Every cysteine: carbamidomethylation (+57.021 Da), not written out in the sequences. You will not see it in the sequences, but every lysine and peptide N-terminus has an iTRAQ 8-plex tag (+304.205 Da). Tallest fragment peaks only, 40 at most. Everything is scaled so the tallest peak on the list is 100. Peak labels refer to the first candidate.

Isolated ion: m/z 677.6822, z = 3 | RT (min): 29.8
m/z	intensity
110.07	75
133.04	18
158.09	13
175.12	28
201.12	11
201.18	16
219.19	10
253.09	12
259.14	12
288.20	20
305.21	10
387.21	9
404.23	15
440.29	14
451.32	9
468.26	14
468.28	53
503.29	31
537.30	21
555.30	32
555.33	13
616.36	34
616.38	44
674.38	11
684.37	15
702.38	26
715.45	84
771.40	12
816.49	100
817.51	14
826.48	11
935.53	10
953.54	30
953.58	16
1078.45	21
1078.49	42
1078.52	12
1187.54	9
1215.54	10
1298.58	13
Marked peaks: 175.12 = y1 +R | 404.23 = y3 +QT | 503.29 = y4 +V | 616.38 = y5 +L | 715.45 = y6 +V | 816.49 = y7 +T | 953.54 = y8 +H | 468.28 = b1 +Y | 555.30 = b2 +S | 702.38 = b3 +F | 1078.49 = b6 +CTD | 1215.54 = b7 +H | 158.09 = y1-NH3 | 259.14 = y2-NH3 | 935.53 = y8-H2O | 537.30 = b2-H2O | 684.37 = b3-H2O | 1298.58 = b8-H2O | 440.29 = a1 | 674.38 = a3 | 1187.54 = a7 | 201.12 = internal TV | 253.09 = internal DH | 110.07 = immonium H | 133.04 = immonium C(cam)
Suggested sequence: YSFCTDHTVLVQTR
Probability correct: 0.99
Mods: only the fixed ones
Calculated mass: 2030.0198 Da
Mass error: +2.4 ppm
Intensity explained: 77%
Bond coverage: 10 of 13
Precursor neutral mass: 2030.025 Da

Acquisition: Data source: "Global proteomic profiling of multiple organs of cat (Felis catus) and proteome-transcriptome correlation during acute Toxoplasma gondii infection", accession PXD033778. Organism(s): Felis catus. Experimental condition: time: 7 days post-infection. The peptides come from proteins digested with trypsin. Acquisition instrument: TripleTOF 5600.